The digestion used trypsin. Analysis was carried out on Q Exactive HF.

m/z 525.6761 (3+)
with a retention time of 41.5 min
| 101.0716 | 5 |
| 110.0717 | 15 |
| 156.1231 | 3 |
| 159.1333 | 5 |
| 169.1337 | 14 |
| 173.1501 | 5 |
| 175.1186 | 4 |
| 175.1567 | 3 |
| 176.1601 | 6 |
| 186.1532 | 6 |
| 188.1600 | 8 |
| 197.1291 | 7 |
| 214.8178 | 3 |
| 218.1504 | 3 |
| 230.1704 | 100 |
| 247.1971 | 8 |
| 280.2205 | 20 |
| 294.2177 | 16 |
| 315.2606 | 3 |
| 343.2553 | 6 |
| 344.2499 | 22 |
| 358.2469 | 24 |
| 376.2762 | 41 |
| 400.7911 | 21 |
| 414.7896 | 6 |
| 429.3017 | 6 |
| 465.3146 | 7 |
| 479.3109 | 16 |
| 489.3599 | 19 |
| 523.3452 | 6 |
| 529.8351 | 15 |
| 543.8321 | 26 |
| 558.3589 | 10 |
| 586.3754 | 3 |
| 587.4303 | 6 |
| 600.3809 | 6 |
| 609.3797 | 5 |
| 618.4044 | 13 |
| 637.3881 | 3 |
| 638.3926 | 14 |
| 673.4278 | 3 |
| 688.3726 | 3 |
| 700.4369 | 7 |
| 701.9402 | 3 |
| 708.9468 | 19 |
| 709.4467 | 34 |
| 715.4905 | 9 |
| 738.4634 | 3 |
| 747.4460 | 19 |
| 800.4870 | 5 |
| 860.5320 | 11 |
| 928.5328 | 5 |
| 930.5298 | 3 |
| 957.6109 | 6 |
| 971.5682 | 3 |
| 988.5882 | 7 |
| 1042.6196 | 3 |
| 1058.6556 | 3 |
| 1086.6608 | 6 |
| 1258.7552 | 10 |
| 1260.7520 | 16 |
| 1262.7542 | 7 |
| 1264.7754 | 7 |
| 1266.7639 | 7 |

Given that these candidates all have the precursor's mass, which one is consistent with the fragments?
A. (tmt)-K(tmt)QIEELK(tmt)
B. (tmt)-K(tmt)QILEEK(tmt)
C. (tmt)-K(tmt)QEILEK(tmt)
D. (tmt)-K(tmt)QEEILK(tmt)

(tmt)-K(tmt)QIEELK(tmt), option A. Counting the matched b and y ions gives 16 for A, 10 for B, 11 for C and 11 for D.

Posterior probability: 0.98
Fragment annotation: imm Q at 101.0716, tag ion at 230.1704, b1++ at 294.2177, b2++ at 358.2469, y1 at 376.2762, b3++ at 414.7896, b4++ at 479.3109, y2 at 489.3599, b5++ at 543.8321, b1 at 587.4303, b6++ at 600.3809, y3 at 618.4044, b2 at 715.4905, y4 at 747.4460, y5 at 860.5320, b4 at 957.6109, y6-NH3 at 971.5682, y6 at 988.5882, a5 at 1058.6556, b5 at 1086.6608